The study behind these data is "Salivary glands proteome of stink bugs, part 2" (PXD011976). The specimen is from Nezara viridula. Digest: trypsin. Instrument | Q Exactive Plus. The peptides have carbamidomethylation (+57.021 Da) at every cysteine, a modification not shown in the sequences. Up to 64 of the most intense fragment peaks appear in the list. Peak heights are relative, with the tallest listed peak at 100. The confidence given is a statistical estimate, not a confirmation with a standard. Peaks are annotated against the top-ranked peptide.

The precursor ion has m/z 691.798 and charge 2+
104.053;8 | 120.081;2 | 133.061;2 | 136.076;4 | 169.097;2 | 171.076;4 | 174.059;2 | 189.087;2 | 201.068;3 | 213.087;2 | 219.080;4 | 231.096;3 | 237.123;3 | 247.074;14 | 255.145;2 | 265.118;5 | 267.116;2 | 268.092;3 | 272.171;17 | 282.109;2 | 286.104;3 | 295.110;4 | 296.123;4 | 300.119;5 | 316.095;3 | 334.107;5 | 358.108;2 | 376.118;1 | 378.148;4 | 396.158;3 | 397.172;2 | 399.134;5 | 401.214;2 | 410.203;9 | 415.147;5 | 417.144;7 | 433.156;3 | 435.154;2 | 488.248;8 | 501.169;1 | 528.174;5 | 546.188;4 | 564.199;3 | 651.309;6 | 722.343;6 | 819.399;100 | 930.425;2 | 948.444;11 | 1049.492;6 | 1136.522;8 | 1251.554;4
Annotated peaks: y2 +PR = 272.171, y3 +E = 401.214, y4 +S = 488.248, y5 +Y = 651.309, y6 +A = 722.343, y7 +P = 819.399, y7++ = 410.203, y8 +E = 948.444, y9 +T = 1049.492, y10 +S = 1136.522, y11 +D = 1251.554, b2 +MD = 247.074, b3 +S = 334.107, b4 +T = 435.154, b5 +E = 564.199, y2-NH3 = 255.145, y8-H2O = 930.425, b3-H2O = 316.095, b4-H2O = 417.144, b5-H2O = 546.188, a2 = 219.080, int PA = 169.097, int ST-H2O = 171.076, int ST = 189.087, int TE-H2O = 213.087, int TE = 231.096, int DSTE = 433.156, M immonium = 104.053, Y immonium = 136.076
Best match: MDSTEPAYSEPR (high, 99%)
PTMs: none
Molecular formula: C57H87N15O23S
Calculated monoisotopic mass: 1381.5820 Da
Share of listed intensity explained: 79%
Bond coverage: 10 of 11
Stretches of unproven order: P11-R12